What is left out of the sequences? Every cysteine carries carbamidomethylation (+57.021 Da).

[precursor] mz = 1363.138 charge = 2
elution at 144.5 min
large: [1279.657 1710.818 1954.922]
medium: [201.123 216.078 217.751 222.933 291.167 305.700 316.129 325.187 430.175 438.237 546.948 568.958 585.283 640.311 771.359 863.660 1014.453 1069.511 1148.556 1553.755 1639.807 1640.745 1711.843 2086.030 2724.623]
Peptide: none found
Precursor neutral mass: 2724.261 Da

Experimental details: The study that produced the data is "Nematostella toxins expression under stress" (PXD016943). The biological material was derived from Nematostella vectensis. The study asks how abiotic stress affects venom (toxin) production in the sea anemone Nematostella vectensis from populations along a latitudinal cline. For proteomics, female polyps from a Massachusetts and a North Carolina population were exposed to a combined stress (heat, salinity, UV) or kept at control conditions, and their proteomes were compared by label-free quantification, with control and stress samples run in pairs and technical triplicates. Experimental condition: material: whole polyps (3 females pooled); strain: North Carolina population; treatment: control (20 °C, normal conditions). The digest was prepared with trypsin. Instrument: Q Exactive (fragmentation by HCD).